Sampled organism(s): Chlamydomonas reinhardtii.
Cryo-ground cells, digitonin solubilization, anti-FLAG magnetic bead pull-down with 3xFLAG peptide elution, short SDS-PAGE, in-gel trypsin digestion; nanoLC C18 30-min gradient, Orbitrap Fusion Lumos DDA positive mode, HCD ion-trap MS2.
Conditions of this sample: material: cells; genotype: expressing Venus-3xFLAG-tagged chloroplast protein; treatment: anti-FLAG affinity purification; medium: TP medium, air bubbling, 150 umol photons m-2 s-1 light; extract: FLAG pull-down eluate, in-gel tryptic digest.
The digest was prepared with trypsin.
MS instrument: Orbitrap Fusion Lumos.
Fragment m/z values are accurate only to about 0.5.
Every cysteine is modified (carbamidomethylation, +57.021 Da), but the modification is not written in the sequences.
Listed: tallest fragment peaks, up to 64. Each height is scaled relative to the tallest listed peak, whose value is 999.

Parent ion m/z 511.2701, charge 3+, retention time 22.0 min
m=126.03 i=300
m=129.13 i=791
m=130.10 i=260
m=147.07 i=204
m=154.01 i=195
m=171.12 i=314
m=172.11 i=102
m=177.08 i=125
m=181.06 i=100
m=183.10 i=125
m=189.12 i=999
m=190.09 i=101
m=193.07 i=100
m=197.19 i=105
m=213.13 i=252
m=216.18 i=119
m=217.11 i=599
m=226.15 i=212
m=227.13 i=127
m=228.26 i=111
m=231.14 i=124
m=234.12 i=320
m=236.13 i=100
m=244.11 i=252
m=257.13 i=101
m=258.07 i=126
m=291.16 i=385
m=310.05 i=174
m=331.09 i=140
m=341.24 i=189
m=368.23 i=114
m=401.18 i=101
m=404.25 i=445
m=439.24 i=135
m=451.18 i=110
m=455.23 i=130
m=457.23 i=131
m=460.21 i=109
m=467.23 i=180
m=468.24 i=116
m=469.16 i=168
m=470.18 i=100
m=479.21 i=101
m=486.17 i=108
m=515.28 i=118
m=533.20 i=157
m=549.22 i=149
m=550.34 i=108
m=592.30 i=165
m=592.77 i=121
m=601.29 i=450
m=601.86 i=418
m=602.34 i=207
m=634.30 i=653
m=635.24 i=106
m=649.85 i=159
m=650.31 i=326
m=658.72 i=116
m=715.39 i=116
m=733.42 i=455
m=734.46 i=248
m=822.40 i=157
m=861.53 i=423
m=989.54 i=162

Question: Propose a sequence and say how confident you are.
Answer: SENPDKKVTELGSK, confident, 99%

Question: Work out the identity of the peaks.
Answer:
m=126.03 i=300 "?"
m=129.13 i=791 "y(1)-H2O"
m=130.10 i=260 "?"
m=147.07 i=204 "y(1)"
m=154.01 i=195 "?"
m=171.12 i=314 "?"
m=172.11 i=102 "?"
m=177.08 i=125 "?"
m=181.06 i=100 "?"
m=183.10 i=125 "?"
m=189.12 i=999 "a(2)"
m=190.09 i=101 "?"
m=193.07 i=100 "?"
m=197.19 i=105 "?"
m=213.13 i=252 "?"
m=216.18 i=119 "y(2)-H2O"
m=217.11 i=599 "b(2)"
m=226.15 i=212 "?"
m=227.13 i=127 "?"
m=228.26 i=111 "?"
m=231.14 i=124 "?"
m=234.12 i=320 "y(2)"
m=236.13 i=100 "?"
m=244.11 i=252 "?"
m=257.13 i=101 "?"
m=258.07 i=126 "?"
m=291.16 i=385 "y(3)"
m=310.05 i=174 "?"
m=331.09 i=140 "b(3)"
m=341.24 i=189 "?"
m=368.23 i=114 "?"
m=401.18 i=101 "?"
m=404.25 i=445 "y(4)"
m=439.24 i=135 "?"
m=451.18 i=110 "?"
m=455.23 i=130 "?"
m=457.23 i=131 "?"
m=460.21 i=109 "?"
m=467.23 i=180 "?"
m=468.24 i=116 "?"
m=469.16 i=168 "?"
m=470.18 i=100 "?"
m=479.21 i=101 "?"
m=486.17 i=108 "?"
m=515.28 i=118 "?"
m=533.20 i=157 "y(5)"
m=549.22 i=149 "?"
m=550.34 i=108 "?"
m=592.30 i=165 "?"
m=592.77 i=121 "?"
m=601.29 i=450 "y(11)++"
m=601.86 i=418 "?"
m=602.34 i=207 "?"
m=634.30 i=653 "y(6)"
m=635.24 i=106 "y(6) iso1"
m=649.85 i=159 "?"
m=650.31 i=326 "b(12)++"
m=658.72 i=116 "?"
m=715.39 i=116 "?"
m=733.42 i=455 "y(7)"
m=734.46 i=248 "y(7) iso1"
m=822.40 i=157 "?"
m=861.53 i=423 "y(8)"
m=989.54 i=162 "y(9)"

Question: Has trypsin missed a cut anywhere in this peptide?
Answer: 2, after K6 and K7.

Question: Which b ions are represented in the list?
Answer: b2, b3 and b12.